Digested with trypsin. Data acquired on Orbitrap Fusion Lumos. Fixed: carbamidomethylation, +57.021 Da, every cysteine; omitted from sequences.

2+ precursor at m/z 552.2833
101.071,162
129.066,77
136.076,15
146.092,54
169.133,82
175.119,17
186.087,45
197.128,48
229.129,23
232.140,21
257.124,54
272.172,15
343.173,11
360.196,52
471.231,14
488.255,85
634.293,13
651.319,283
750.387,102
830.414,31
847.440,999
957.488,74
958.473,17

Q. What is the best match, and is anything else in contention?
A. AGQPVYQQGR (prob. 0.99)

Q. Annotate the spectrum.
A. 847.44 = y7, 651.32 = y5, 101.07 = a2, 750.39 = y6, 488.26 = y4, 169.13 = int PV-CO, 129.07 = b2, 257.12 = b3, 360.20 = y3, 197.13 = int PV, 186.09 = int GQ, 830.41 = y7-NH3, 229.13 = a3, 232.14 = y2, 958.47 = y8-NH3, 175.12 = y1, 136.08 = Y immonium, 471.23 = y4-NH3, 634.29 = y5-NH3, 343.17 = y3-NH3

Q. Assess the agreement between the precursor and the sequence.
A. +0.1 ppm, based on a calculated m/z of 552.2833.